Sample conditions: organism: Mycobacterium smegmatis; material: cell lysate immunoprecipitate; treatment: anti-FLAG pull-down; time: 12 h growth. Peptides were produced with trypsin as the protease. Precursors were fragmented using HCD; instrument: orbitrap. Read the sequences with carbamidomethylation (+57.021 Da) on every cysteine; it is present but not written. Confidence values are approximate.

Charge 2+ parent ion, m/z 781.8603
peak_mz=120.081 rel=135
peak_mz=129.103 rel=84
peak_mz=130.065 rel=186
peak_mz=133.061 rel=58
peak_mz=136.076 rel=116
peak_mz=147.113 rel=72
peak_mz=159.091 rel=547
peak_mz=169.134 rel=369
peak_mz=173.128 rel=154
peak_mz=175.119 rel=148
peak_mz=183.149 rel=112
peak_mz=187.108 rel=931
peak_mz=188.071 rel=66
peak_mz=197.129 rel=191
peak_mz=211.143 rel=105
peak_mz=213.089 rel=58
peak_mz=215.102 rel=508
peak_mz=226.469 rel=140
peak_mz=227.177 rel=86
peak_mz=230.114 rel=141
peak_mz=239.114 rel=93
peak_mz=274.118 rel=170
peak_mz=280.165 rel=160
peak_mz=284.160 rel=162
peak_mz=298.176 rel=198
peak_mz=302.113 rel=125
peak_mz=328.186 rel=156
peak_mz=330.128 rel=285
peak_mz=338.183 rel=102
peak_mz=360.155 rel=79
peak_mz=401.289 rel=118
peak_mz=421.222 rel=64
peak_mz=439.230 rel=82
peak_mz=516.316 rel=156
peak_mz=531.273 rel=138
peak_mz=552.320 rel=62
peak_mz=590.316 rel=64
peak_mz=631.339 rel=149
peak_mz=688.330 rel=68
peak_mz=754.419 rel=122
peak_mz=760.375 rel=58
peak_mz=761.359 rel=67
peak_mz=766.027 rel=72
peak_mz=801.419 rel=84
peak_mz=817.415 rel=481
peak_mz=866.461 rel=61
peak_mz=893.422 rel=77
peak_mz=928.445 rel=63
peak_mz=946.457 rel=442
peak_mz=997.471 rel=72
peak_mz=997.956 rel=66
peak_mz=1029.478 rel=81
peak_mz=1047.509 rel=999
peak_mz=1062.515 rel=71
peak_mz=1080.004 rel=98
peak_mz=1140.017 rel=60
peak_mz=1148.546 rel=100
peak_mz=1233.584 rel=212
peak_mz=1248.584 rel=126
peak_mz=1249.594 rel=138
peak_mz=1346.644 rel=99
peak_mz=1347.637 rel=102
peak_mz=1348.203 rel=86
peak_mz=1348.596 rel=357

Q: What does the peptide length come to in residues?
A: The peptide is 12 residues long.

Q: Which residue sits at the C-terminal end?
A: It is arginine (R).

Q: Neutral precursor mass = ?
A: Applying (m/z − 1.00728) × 2 yields 1561.706 Da.

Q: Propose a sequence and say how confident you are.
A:
- DVDWTEWDDLLR [99%]

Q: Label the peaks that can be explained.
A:
y1 175.119
y3 401.289
y4 516.316
y5 631.339
y6 817.415
y7 946.457
y8 1047.509
y9 1233.584
y10 1348.596
b2 215.102
b3 330.128
y7-H2O 928.445
a2 187.108
int(LL) 227.177
int(DW-CO) 274.118
int(DW) 302.113
imm(W) 159.091

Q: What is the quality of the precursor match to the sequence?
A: The theoretical value, m/z 781.8597, yields a relative error of +0.7 ppm.